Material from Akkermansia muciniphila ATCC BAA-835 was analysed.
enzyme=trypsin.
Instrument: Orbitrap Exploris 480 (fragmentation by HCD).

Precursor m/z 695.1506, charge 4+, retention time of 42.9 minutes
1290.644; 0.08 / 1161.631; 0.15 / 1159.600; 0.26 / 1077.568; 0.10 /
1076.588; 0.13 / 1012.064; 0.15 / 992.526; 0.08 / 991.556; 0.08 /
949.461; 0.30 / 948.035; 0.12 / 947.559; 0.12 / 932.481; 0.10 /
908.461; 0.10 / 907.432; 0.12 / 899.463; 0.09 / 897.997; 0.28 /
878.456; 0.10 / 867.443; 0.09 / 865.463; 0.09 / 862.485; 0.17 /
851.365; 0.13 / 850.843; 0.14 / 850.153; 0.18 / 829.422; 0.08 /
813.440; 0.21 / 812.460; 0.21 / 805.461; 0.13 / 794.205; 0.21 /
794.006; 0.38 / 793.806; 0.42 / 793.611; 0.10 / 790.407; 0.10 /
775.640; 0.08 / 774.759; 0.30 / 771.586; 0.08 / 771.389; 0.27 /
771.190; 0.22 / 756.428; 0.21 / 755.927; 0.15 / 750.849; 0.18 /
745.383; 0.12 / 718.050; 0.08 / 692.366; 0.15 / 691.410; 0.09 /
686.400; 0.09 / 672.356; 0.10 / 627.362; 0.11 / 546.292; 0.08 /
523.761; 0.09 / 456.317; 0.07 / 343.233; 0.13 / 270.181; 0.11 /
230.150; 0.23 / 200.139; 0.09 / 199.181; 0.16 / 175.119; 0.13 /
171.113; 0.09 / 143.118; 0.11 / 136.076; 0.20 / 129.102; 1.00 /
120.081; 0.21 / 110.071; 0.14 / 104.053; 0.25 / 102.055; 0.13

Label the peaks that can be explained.
y1 (175.119) | y10++ (627.362) | y11++ (691.410) | y12++ (755.927) | y13++ (805.461) | y14++ (862.485) | y15++ (897.997) | y17++ (1012.064) | y18++ (1076.588) | y18+++ (718.050) | y20++ (1161.631) | y20+++ (774.759) | y21+++ (812.460) | y22+++ (850.153) | b2 (230.150) | b3 (343.233) | b4 (456.317) | y6-NH3 (771.389) | E immonium (102.055) | y12++ 13C (756.428)

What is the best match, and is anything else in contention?
TKLIGLEEVANVEKLVPREWINAR (prob. 0.99)

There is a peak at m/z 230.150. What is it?
m/z: 230.150 | Ion: b2 | Description: the first 2 residues (TK), charge 1+

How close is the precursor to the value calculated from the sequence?
Since the calculated m/z is 695.1473, the error works out to +4.8 ppm.

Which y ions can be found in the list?
y1, y10, y11, y12, y13, y14, y15, y17, y18, y20, y21 and y22.